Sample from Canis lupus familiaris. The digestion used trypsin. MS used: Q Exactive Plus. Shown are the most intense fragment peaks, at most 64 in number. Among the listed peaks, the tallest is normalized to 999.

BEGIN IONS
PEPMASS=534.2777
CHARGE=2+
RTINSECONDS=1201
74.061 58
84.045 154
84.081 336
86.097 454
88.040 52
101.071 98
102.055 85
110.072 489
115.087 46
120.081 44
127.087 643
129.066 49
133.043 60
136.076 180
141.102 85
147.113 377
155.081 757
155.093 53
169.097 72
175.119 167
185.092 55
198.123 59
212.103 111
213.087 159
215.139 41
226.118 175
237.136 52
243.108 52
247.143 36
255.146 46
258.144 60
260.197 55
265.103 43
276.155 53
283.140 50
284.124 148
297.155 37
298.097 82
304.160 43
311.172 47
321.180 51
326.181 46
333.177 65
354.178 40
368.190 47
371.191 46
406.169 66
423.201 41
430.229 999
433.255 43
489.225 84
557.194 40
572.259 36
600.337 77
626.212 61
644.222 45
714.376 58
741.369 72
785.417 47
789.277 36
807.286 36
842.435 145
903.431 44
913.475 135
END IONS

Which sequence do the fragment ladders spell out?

The 2+ precursor ion, m/z 534.2777, has neutral mass 1066.541 Da.

y ladder, starting at 19.018 for water plus a proton, read from the C-terminus:
y1 147.113: +128.095 = K
y2 276.155: +129.042 = E
y3 333.177: +57.022 = G
y4 430.229: +97.052 = P
y6 600.337: +170.108 = a gap, perhaps A + V, or G + L/I
y7 714.376: +114.039 = N
y8 785.417: +71.041 = A
y9 842.435: +57.018 = G
y10 913.475: +71.040 = A
From the final y ion to the full peptide (MH+): 154.07 = a gap, perhaps G + P

b fragments, read from the N-terminus, starting with one proton (1.007):
b2 155.081: +154.074 = a gap, perhaps G + P
b3 226.118: +71.037 = A
b4 283.140: +57.022 = G
b5 354.178: +71.038 = A

Combined: <gap 154.074>AGAN<gap 170.108>PGEK. These steps give only the mass of each gap.

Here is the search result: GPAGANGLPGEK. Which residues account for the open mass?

GP weighs 154.074, for the gap of 154.074.
GL weighs 170.106, for the gap of 170.108.
Peptide mass: 1066.541 Da (calculated).

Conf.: 99%
Fragment ions:
430.229,y4
155.081,b2
127.087,a2
86.097,immonium L/I
147.113,y1
84.081,immonium K-NH3
226.118,b3
84.045,immonium E-H2O
284.124,int(PGE)
842.435,y9
913.475,y10
101.071,int(AG-CO)
102.055,immonium E
141.102,int(PA-CO)
600.337,y6
169.097,int(PA)
333.177,y3
258.144,y2-H2O
198.123,a3
714.376,y7
276.155,y2
243.108,int(GAN)
283.140,b4
129.066,int(AG)
785.417,y8
326.181,a5
255.146,a4
903.431,b11-H2O
354.178,b5
297.155,int(PAGA)